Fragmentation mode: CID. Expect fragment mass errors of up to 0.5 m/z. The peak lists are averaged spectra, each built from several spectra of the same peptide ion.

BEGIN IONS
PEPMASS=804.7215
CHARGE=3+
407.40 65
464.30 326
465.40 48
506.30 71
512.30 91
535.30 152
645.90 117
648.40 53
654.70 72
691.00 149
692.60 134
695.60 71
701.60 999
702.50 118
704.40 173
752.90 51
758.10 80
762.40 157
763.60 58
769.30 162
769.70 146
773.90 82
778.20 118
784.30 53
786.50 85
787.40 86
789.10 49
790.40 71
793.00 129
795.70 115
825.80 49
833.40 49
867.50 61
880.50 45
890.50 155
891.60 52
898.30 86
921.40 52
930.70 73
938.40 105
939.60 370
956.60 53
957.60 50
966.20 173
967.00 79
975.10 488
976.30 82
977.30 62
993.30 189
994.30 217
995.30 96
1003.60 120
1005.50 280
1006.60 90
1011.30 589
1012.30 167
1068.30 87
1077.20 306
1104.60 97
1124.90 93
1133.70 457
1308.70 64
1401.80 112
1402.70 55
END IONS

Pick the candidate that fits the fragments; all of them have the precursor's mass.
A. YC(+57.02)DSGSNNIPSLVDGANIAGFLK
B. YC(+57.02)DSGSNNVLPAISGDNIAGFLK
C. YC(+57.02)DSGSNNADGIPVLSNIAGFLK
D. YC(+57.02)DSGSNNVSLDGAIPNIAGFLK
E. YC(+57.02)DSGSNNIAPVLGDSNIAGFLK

A fits best.

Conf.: 99%
Peaks accounted for: y4 464.30 | y4 13C 465.40 | y5 535.30 | b12-H2O 2+ 645.90 | y6 648.40 | b12 2+ 654.70 | y14-H2O 2+ 692.60 | y14 2+ 701.60 | b13 2+ 704.40 | b14-H2O 2+ 752.90 | y15 2+ 758.10 | y7 762.40 | y7 13C 763.60 | b7 784.30 | b15 2+ 790.40 | b16 2+ 825.80 | y8 833.40 | y9 890.50 | y9 13C 891.60 | b8 898.30 | b18 2+ 939.60 | b19 2+ 975.10 | b9-H2O 993.30 | b9-NH3 994.30 | b9-NH3 13C 995.30 | b20 2+ 1003.60 | y10 1005.50 | y10 13C 1006.60 | b9 1011.30 | b9 13C 1012.30 | b21 2+ 1077.20 | y11 1104.60 | b22 2+ 1133.70 | y14 1401.80 | y14 13C 1402.70